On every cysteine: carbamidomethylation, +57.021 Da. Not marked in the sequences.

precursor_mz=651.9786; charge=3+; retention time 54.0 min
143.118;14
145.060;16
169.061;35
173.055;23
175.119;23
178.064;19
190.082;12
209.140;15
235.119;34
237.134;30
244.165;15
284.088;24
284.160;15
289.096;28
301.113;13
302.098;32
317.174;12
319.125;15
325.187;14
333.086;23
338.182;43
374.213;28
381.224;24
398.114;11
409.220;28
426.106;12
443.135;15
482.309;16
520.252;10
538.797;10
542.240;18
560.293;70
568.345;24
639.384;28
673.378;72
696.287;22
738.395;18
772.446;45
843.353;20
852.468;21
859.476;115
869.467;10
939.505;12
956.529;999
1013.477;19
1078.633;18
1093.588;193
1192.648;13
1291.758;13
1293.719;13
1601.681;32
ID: (+42.01)-SGDCQATVHPSVLWAQR [0.99]
Elemental formula: C83H128N26O27S
Calculated monoisotopic mass: 1952.9163 Da
Precursor error: -1.2 ppm
Organism: Schistosoma mansoni
Fragment ions:
* 145.060 = internal GD-28
* 169.061 = b2-18
* 173.055 = internal GD
* 175.119 = y1
* 209.140 = internal VH-28
* 235.119 = internal HP
* 237.134 = internal VH
* 284.088 = b3-18
* 284.160 = internal PSV
* 289.096 = internal CQ
* 302.098 = b3
* 333.086 = internal GDC
* 338.182 = internal TVH
* 374.213 = y3
* 409.220 = internal ATVH
* 560.293 = y4
* 673.378 = y5
* 738.395 = y13-17^2
* 772.446 = y6
* 859.476 = y7
* 939.505 = y8-17
* 956.529 = y8
* 1093.588 = y9
* 1192.648 = y10
Probable co-eluting peptide: VAPEEHPVLLTEAPLNPK (3+, m/z 652.03): y2 244.165, y5 568.345, y6 639.384, y8 869.467, y12 1291.758

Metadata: Sample species: Schistosoma mansoni. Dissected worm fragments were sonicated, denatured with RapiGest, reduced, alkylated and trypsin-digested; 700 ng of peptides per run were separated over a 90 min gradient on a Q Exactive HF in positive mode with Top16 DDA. The sample: material: esophageal fragment of adult worm; time: adult, 45 days after mouse infection. Digestion: trypsin. Instrument for these spectra: Q Exactive HF.